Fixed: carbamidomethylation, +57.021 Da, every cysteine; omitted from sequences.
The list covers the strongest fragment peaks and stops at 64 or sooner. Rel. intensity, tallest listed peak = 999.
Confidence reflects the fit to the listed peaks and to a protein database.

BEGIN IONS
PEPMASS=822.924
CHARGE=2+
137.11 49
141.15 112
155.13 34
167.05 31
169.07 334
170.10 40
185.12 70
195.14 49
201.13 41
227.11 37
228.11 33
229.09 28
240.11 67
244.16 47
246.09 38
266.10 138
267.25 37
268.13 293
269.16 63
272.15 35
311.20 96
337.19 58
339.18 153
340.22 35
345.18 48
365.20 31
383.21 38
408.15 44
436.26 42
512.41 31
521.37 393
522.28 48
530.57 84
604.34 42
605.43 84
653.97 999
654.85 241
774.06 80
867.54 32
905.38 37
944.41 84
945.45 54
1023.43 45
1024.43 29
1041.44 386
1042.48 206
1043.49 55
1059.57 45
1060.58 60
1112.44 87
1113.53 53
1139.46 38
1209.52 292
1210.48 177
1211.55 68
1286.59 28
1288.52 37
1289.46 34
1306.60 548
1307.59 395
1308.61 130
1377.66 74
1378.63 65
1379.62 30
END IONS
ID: PAVAPPAPPSSSQLCR[Label:13C(6)15N(4)]
Assignment confidence: 99%
Alternatives: none
Modifications: a heavy SILAC label on R16
Monoisotopic mass: 1643.8329 Da
Explained intensity: 75%
Bonds covered: 10 of 15
Protein match: Zinc finger CCCH domain-containing protein 14 (ZC3H14, Q6PJT7)
Position in protein: 668-683
Taxon: Homo sapiens
Neutral mass: 1643.833 Da
Residues whose order the peaks leave open: P1-A2, P9-S12, Q13-L14
Matched peaks: 141.15 = a2 | 167.05 = y1-H2O | 169.07 = b2 | 185.12 = y1 | 240.11 = a3 | 268.13 = b3 | 311.20 = a4 | 339.18 = b4 | 345.18 = y2 | 408.15 = a5 | 436.26 = b5 | 521.37 = y9++ | 604.34 = b7 | 605.43 = y11++ | 653.97 = y12++ | 867.54 = b10-H2O | 944.41 = y8 | 945.45 = y8 13C | 1023.43 = y9-H2O | 1041.44 = y9 | 1042.48 = y9 13C | 1059.57 = b12 | 1112.44 = y10 | 1113.53 = y10 13C | 1209.52 = y11 | 1210.48 = y11 13C | 1288.52 = y12-H2O | 1289.46 = y12-H2O 13C | 1306.60 = y12 | 1307.59 = y12 13C | 1377.66 = y13 | 1378.63 = y13 13C

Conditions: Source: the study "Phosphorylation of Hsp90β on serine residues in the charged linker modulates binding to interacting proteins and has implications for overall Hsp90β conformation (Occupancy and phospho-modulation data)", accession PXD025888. This sample is of Homo sapiens origin. Source instrument: Orbitrap Fusion. The fragment scans are low resolution (about ±0.5 m/z).